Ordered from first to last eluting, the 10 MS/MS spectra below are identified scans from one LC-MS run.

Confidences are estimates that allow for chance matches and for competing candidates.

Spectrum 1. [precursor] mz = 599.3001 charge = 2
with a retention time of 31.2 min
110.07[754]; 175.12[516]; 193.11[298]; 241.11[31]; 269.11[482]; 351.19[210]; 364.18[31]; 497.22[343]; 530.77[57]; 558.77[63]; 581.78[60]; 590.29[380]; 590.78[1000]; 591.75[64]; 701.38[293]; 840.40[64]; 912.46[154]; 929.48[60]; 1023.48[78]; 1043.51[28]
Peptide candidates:
1. HMLDNAQGRR (prob. 0.90)
Error: +2.0 ppm
Bond coverage: 4 of 9
Fragment matches: H immonium (110.07), y1 (175.12), a2 (241.11), b2 (269.11), y6^2 (351.19), b3-H2O (364.18), b4 (497.22), y9^2 (530.77), prec-H2O^2 (590.29), prec-NH3^2 (590.78), y6 (701.38), y8-NH3 (912.46), y8 (929.48), b9 (1023.48), y9-NH3 (1043.51)

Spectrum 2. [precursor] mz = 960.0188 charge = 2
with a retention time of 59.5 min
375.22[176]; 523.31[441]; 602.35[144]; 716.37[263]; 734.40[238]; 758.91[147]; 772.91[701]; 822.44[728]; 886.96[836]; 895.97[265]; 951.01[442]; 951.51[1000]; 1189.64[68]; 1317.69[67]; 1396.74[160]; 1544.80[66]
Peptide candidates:
1. RHTKPNPMAGVQGGIVEK (prob. 0.90)
Error: +1.2 ppm
Bond coverage: 8 of 17
Fragment matches: y3 (375.22), b4 (523.31), y6 (602.35), b14^2 (716.37), b6 (734.40), b15^2 (772.91), b16^2 (822.44), b17^2 (886.96), prec-H2O^2 (951.01), prec-NH3^2 (951.51), b11 (1189.64), b12 (1317.69), y14 (1396.74), b15 (1544.80)

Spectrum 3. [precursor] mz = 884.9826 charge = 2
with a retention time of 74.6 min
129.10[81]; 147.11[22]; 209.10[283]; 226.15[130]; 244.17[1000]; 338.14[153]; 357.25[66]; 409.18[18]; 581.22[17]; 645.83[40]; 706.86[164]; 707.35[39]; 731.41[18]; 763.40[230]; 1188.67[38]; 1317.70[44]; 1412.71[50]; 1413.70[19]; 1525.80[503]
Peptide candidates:
1. AHEAGDKVKVDYVIPK (prob. 0.90)
Error: -0.7 ppm
Bond coverage: 7 of 15
Fragment matches: y1-H2O (129.10), y1 (147.11), b2 (209.10), y2-H2O (226.15), y2 (244.17), b3 (338.14), y3 (357.25), b4 (409.18), b6 (581.22), b13^2 (706.86), b14^2 (763.40), b13 (1412.71), b14 (1525.80)

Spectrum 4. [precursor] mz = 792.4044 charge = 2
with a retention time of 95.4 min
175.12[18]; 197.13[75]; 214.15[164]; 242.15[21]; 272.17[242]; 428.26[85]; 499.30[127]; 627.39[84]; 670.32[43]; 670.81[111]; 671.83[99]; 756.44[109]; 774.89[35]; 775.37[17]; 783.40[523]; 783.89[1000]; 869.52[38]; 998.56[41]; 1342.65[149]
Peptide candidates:
1. QLNDDELEKAGVPR (prob. 0.99)
Error: -0.5 ppm
Bond coverage: 9 of 13
Fragment matches: y1 (175.12), internal VP (197.13), a2 (214.15), b2 (242.15), y2 (272.17), y4 (428.26), y5 (499.30), y6 (627.39), y12^2 (671.83), y7 (756.44), prec-H2O^2 (783.40), prec-NH3^2 (783.89), y8 (869.52), y9 (998.56), y12 (1342.65)

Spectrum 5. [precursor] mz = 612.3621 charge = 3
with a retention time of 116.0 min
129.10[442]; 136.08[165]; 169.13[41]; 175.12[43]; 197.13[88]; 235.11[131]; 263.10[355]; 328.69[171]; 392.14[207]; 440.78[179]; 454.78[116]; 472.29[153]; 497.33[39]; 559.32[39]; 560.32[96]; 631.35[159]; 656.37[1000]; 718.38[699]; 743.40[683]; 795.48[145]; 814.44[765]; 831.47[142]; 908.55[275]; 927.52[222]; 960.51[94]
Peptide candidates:
1. GKDGKLPVIIASPSPISR (prob. 0.90)
Error: -1.7 ppm
Bond coverage: 8 of 17
Fragment matches: internal PV-CO (169.13), y1 (175.12), internal PV (197.13), y6^2 (328.69), b9^2 (454.78), y4 (472.29), y5 (559.32), y6 (656.37), y7 (743.40), b8 (795.48), y8 (814.44), b9 (908.55), y9 (927.52)

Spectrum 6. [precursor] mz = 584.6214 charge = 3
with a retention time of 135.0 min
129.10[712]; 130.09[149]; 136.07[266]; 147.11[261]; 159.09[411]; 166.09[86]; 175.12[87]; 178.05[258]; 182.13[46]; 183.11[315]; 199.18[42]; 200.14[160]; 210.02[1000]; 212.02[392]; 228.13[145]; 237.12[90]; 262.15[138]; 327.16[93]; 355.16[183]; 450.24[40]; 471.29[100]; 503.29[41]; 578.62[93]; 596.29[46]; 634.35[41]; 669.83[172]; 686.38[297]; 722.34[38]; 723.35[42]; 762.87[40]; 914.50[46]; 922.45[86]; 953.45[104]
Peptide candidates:
1. QVWFYEHQYPAGVK (prob. 0.99)
Error: -2.5 ppm
Bond coverage: 7 of 13
Fragment matches: y1-H2O (129.10), y1-NH3 (130.09), Y immonium (136.07), y1 (147.11), W immonium (159.09), a2 (200.14), b2 (228.13), y8^2 (450.24), y5 (471.29), prec-H2O^3 (578.62), y10^2 (596.29), y6 (634.35), y11^2 (669.83), y12^2 (762.87)

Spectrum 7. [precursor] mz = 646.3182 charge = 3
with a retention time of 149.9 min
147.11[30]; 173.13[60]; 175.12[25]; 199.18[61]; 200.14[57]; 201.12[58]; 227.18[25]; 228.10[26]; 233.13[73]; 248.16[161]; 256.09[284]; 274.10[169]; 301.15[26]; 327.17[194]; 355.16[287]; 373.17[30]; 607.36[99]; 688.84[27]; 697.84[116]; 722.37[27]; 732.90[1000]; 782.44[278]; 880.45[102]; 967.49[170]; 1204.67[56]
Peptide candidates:
1. VSNIEPGLC[Carbamidomethyl]SGTDFSVVR (prob. 0.90)
Error: -1.7 ppm
Bond coverage: 7 of 17
Fragment matches: y1 (175.12), b3 (301.15), y5 (607.36), y13-H2O^2 (688.84), y13^2 (697.84), y6 (722.37), y8 (880.45), y9 (967.49)

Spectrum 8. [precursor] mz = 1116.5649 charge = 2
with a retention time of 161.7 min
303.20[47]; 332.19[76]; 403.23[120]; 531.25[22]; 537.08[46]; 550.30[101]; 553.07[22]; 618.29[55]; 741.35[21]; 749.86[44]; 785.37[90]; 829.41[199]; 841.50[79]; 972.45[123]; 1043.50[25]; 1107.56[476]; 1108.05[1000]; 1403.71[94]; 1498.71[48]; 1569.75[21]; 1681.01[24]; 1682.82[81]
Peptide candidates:
1. QRETATAAPANNAMAALFANAK (prob. 0.90)
Error: +1.6 ppm
Bond coverage: 7 of 21
Fragment matches: y3 (332.19), y4 (403.23), y5 (550.30), b7-NH3 (741.35), b15^2 (749.86), b16^2 (785.37), b8 (829.41), b21^2 (1043.50), prec-H2O^2 (1107.56), prec-NH3^2 (1108.05), y14 (1403.71), b15 (1498.71), b16 (1569.75), b17 (1682.82)

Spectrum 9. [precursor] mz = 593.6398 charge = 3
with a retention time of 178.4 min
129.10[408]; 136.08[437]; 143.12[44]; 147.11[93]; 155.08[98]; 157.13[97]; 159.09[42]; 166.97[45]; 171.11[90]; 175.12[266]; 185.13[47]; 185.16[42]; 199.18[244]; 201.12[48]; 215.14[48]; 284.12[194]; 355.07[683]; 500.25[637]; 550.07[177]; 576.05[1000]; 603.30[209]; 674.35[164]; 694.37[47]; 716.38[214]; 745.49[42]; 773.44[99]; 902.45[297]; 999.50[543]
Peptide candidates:
1. LSTTYTLPGELNQWR (prob. 0.90)
Error: -1.3 ppm
Bond coverage: 6 of 14
Fragment matches: Y immonium (136.08), internal PG (155.08), W immonium (159.09), y1 (175.12), b2 (201.12), internal TL (215.14), internal PGE (284.12), y8^2 (500.25), y4 (603.30), y5 (716.38), y7 (902.45), y8 (999.50)

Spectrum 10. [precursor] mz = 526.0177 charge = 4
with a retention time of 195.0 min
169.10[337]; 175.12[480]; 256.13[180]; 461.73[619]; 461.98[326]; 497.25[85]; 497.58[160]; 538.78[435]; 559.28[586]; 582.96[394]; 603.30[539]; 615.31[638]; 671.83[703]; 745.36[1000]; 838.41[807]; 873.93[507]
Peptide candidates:
1. SGIPASVFHEGMSILERDR (prob. 0.90)
Error: -0.3 ppm
Bond coverage: 8 of 18
Fragment matches: internal PA (169.10), y1 (175.12), internal PAS (256.13), y16^4 (461.73), y16^4 M+1 (461.98), y12^3 (497.25), y9^2 (538.78), y14^3 (559.28), y15^3 (582.96), y10^2 (603.30), y16^3 (615.31), y11^2 (671.83), y12^2 (745.36), y14^2 (838.41), y15^2 (873.93)

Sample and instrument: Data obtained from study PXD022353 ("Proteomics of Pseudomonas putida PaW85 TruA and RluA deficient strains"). Taxonomy: Pseudomonas putida KT2440. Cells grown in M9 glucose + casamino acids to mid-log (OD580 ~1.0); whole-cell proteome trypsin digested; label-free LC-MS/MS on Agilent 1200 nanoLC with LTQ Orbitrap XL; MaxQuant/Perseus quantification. Sample conditions: strain: PaW85 (KT2440 isogenic); material: whole cells; genotype: wild type; medium: M9 glucose + casamino acids; time: mid-log phase. Digestion was done with trypsin. The experiment used LTQ Orbitrap XL as its mass spectrometer.